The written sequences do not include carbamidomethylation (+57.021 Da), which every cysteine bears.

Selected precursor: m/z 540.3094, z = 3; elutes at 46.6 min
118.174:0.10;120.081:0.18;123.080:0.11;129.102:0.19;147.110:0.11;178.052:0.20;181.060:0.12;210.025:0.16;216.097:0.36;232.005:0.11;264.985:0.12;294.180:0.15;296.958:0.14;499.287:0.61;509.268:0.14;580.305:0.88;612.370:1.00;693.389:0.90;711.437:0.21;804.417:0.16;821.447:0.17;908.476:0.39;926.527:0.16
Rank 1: KEQLLVSQLANTFK
Estimated probability: 0.99
Modifications: none
Elemental formula: C73H123N19O22
Calculated monoisotopic mass: 1617.9090 Da
Mass error: -1.6 ppm
Explained intensity: 84%
Cleavages seen: 9 of 13
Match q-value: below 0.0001
Residues the ladder does not order: K1-L4, N11-T12
Annotation: F immonium (120.081) | y1-H2O (129.102) | y1 (147.110) | internal SQ (216.097) | y2 (294.180) | b4 (499.287) | y4 (509.268) | y5 (580.305) | b5 (612.370) | y6 (693.389) | b6 (711.437) | y7-NH3 (804.417) | y7 (821.447) | y8 (908.476) | b8 (926.527)

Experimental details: This one is from Amycolatopsis mediterranei S699. Recorded for this sample: material: cells. Protein digestion was performed with trypsin. Measurements were performed with Q Exactive as the instrument.